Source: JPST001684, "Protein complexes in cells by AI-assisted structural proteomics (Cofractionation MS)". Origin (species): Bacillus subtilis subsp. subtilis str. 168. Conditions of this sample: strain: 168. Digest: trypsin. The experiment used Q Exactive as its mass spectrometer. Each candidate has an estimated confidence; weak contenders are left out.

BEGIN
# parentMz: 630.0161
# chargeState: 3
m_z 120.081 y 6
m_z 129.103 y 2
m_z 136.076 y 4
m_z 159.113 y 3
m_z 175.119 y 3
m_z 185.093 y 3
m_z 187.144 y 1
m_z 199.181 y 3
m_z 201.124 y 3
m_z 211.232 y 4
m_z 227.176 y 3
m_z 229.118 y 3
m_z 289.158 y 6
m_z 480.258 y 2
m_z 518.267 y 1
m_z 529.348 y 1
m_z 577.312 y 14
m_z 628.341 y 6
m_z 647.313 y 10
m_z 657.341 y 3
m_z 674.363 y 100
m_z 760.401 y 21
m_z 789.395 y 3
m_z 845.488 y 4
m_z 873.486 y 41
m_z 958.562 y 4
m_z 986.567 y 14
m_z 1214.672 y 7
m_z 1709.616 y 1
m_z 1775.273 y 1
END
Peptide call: DLRFDLIILDPPSFAR
Estimated confidence: 99%
Formula: C88H138N22O24
Precursor error: +0.5 ppm
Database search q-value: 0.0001
From protein: Putative ribosomal RNA large subunit methyltransferase YwbD (ywbD, P39587)
Measured neutral mass: 1887.026 Da
Fragment ions: 175.119 = y1, 480.258 = y4, 577.312 = y5, 289.158 = y5 2+, 674.363 = y6, 789.395 = y7, 229.118 = b2, 647.313 = b5, 760.401 = b6, 873.486 = b7, 986.567 = b8, 1214.672 = b10, 657.341 = y6-NH3, 201.124 = a2, 845.488 = a7, 185.093 = int. PS, 199.181 = int. LI-CO, 227.176 = int. LI, 120.081 = Imm-F